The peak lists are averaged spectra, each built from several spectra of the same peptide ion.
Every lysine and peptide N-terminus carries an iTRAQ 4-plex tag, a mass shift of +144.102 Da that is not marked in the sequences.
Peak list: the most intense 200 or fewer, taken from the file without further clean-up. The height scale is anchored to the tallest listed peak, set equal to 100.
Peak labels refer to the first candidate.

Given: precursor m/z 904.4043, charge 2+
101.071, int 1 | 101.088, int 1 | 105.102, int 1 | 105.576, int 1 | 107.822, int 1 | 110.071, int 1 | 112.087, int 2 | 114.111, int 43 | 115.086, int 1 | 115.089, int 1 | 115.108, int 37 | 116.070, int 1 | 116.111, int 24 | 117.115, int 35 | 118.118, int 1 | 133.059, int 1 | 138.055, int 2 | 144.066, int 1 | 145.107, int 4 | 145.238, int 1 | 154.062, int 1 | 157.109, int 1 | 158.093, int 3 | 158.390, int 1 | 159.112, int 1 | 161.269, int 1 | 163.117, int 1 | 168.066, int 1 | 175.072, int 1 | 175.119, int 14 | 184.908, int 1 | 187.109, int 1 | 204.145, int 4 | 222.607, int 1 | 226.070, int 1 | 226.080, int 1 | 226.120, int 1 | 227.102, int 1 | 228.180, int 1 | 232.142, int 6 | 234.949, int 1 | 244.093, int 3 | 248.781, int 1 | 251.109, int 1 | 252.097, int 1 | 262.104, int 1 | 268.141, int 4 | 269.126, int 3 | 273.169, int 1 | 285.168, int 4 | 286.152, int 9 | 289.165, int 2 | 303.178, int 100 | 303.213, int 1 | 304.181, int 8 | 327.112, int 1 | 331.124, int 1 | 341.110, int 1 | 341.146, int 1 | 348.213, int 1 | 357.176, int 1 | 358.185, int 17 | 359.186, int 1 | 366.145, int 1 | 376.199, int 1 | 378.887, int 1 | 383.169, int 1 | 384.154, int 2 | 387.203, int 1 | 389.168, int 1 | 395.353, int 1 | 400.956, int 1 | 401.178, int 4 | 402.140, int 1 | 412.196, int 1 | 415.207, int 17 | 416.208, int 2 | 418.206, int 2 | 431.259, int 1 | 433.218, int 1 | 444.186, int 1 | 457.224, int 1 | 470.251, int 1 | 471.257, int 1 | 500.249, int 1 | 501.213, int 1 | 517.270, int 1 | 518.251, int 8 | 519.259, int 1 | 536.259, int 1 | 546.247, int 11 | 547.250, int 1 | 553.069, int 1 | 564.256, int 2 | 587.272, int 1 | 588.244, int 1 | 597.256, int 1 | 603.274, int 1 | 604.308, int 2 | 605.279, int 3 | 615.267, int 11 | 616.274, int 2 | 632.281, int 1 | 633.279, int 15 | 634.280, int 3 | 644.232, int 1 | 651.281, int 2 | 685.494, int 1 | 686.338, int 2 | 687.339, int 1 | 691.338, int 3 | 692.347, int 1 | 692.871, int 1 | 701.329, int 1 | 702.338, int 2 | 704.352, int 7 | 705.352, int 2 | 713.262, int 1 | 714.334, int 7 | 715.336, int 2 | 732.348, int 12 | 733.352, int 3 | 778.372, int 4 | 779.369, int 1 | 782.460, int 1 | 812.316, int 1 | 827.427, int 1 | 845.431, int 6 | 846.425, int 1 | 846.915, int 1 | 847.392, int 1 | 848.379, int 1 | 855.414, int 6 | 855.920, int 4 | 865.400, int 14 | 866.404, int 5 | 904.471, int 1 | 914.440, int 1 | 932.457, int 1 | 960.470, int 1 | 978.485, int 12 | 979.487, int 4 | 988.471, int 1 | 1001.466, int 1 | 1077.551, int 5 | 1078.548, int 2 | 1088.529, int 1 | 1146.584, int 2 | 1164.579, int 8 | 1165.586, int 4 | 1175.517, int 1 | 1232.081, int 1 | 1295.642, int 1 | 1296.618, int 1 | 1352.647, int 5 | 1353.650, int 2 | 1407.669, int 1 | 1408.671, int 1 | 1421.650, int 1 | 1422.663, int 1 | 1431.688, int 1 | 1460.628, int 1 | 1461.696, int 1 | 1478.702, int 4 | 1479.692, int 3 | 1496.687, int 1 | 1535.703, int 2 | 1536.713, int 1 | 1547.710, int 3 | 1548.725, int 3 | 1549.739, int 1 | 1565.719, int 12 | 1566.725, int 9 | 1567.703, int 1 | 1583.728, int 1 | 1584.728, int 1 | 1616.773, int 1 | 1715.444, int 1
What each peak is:
y1 +R: 175.12
y2 +Q: 303.18
y3 +D: 418.21
y4 +V: 517.27
y5 +S: 604.31
y6 +S: 691.34
y7 +S: 778.37
y8 +S: 865.40
y9 +I: 978.49
y10 +V: 1077.55
y11 +S: 1164.58
y12 +M: 1295.64
y13 +G: 1352.65
b1 +S: 232.14
b2 +G: 289.17
b5 +S[Phospho]GM: 644.23
y1-H2O: 157.11
y1-NH3: 158.09
y2-H2O: 285.17
y2-NH3: 286.15
y3-NH3: 401.18
y4-NH3: 500.25
y5-NH3: 587.27
y8-H2O: 847.39
y8-NH3: 848.38
y9-H2O: 960.47
y11-H2O: 1146.58
y14-H3PO4: 1421.65
y15-H3PO4: 1478.70
b3-H3PO4: 358.19
b4-H3PO4: 415.21
b5-H3PO4: 546.25
b6-H3PO4: 633.28
b7-H3PO4: 732.35
b7-H2O: 812.32
b8-H3PO4: 845.43
b9-H3PO4: 932.46
b14-H3PO4: 1407.67
b15-H3PO4: 1535.70
a1: 204.15
parent-H3PO4^2: 855.41
internal SV-CO: 159.11
internal SS: 175.07
internal SV: 187.11
internal DQ: 244.09
internal SSS: 262.10
internal SSVD: 389.17
immonium Q: 101.07
immonium R-NH3: 112.09
whole tag: 145.11
tag reporter: 114.11
tag reporter: 115.11
tag reporter: 116.11
tag reporter: 117.12
tag reporter M+1: 118.12
y2 M+1: 304.18
b3-H3PO4 M+1: 359.19
b4-H3PO4 M+1: 416.21
b5-H3PO4 M+1: 547.25
b6-H3PO4 M+1: 634.28
y6 M+1: 692.35
b7-H3PO4 M+1: 733.35
y7 M+1: 779.37
b8-H3PO4 M+1: 846.43
parent-H3PO4^2 M+1: 855.92
y8 M+1: 866.40
y9 M+1: 979.49
y10 M+1: 1078.55
y11 M+1: 1165.59
y13 M+1: 1353.65
b14-H3PO4 M+1: 1408.67
y14-H3PO4 M+1: 1422.66
y15-H3PO4 M+1: 1479.69
b15-H3PO4 M+1: 1536.71
Interpretation: SGS[Phospho]GMSVISSSSVDQR
Reliability: 99%
PTMs: phosphorylation on S3
Chemical formula: C65[13C]3H119N21[15N]O31PS
Theoretical neutral mass: 1806.7941 Da
Explained intensity: 77%
Bond coverage: 15 of 15
Protein's organism: Mus musculus
Order not shown by the fragments: none

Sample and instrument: Sample organism: Mus musculus. The fragments were produced by HCD.